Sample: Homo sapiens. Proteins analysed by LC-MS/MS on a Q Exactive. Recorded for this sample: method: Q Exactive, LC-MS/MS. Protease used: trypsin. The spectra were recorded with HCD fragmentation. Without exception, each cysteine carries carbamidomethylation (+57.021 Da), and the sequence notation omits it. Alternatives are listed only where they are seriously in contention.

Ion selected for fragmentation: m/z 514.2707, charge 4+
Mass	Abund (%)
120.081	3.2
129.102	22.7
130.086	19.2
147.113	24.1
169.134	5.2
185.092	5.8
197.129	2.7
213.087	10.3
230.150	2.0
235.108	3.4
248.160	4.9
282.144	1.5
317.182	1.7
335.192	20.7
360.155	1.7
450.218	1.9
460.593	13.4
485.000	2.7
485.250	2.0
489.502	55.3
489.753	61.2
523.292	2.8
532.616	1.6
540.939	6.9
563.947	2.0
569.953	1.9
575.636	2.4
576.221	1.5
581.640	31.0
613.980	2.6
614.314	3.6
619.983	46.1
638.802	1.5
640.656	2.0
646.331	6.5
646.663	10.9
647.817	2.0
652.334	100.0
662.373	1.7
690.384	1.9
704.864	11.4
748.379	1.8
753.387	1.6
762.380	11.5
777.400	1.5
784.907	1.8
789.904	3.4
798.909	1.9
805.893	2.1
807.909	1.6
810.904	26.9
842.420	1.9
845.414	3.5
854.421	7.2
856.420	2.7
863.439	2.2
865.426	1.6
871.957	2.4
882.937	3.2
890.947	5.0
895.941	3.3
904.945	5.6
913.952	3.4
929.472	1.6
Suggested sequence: VPDFSEYRRLEVLDSTK [0.99]
Monoisotopic mass: 2053.0480 Da; Error: +2.8 ppm; Residues the ladder does not order: S5-E6, Y7-E11, V12-L13
Assigned peaks: 120.08 (imm. F), 129.10 (y1-H2O), 130.09 (y1-NH3), 147.11 (y1), 169.13 (a2), 185.09 (internal-PD-CO), 197.13 (b2), 213.09 (internal-PD), 230.15 (y2-H2O), 235.11 (internal-FS), 248.16 (y2), 317.18 (y3-H2O), 335.19 (y3), 360.16 (internal-PDF), 450.22 (y4), 460.59 (y11³⁺), 489.50 (y16⁴⁺), 489.75 (y16⁴⁺ iso1), 532.62 (y13³⁺), 581.64 (y14³⁺), 619.98 (y15³⁺), 652.33 (y16³⁺), 662.37 (y6), 690.38 (y11²⁺), 789.90 (y13-NH3²⁺), 863.44 (y14-NH3²⁺), 871.96 (y14²⁺), 929.47 (y15²⁺)